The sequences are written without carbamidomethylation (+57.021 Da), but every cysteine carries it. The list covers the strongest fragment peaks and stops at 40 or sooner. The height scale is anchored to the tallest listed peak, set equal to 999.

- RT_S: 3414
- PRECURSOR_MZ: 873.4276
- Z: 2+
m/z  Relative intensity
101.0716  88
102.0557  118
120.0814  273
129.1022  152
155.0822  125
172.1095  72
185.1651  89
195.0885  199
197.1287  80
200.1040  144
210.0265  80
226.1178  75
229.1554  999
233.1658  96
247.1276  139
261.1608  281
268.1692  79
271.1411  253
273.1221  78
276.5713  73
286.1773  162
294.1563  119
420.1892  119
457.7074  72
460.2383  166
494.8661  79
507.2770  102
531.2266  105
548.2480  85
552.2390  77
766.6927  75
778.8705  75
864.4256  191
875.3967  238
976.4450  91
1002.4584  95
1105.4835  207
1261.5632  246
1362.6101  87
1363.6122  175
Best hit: QAALTGVETPSMGEAQR
P(correct): 0.90
Precursor error: -0.4 ppm
Cleavages seen: 7 of 16
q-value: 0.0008
Source protein: ABC transporter domain-containing protein (AXG93_473s1180, A0A176W2H0)
Residues: 819-835
Matched peaks: b3 at 271.14 | y12 at 1261.56 | y8 at 875.40 | y10 at 1105.48 | precursor-H2O++ at 864.43 | b2 at 200.10 | Imm-E at 102.06 | y9 at 976.45 | a1 at 101.07 | y13 at 1362.61 | a2 at 172.11

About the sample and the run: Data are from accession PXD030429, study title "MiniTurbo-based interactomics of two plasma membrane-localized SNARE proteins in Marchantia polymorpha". Sample organism: Marchantia polymorpha. The proteins underwent trypsin digestion. Which instrument and fragmentation? Q Exactive and HCD.